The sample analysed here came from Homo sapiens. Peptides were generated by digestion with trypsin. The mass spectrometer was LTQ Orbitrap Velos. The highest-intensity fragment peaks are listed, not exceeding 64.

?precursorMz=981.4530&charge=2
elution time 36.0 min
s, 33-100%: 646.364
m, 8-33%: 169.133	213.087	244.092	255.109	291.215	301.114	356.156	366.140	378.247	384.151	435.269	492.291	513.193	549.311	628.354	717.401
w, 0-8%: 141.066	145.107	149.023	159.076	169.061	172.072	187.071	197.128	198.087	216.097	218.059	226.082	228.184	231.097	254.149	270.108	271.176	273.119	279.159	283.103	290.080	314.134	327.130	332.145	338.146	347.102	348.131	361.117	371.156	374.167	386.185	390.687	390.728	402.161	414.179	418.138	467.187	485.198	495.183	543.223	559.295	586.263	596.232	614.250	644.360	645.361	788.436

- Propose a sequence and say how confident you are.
  (ac)-SGGGTETPVGC(cam)EAAPGGGSK(itraq4) (prob. 99%)

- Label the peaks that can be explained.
  m/z 159.076: a2
m/z 169.061: b2-H2O
m/z 169.133: PV-CO internal
m/z 172.072: GGG internal
m/z 187.071: b2
m/z 197.128: PV internal
m/z 213.087: TE-H2O internal
m/z 216.097: a3
m/z 218.059: GC(cam) internal
m/z 226.082: b3-H2O
m/z 231.097: TE internal
m/z 244.092: b3
m/z 254.149: PVG internal
m/z 273.119: a4
m/z 283.103: b4-H2O
m/z 290.080: C(cam)E internal
m/z 291.215: y1
m/z 301.114: b4
m/z 314.134: TET-H2O internal
m/z 332.145: TET internal
m/z 347.102: GC(cam)E internal
m/z 356.156: PGGGS internal
m/z 361.117: C(cam)EA internal
m/z 374.167: a5
m/z 378.247: y2
m/z 384.151: b5-H2O
m/z 402.161: b5
m/z 414.179: PVGC(cam) internal
m/z 418.138: GC(cam)EA internal
m/z 435.269: y3
m/z 492.291: y4
m/z 513.193: b6-H2O
m/z 543.223: PVGC(cam)E internal
m/z 549.311: y5
m/z 628.354: y6-H2O
m/z 646.364: y6
m/z 717.401: y7
m/z 788.436: y8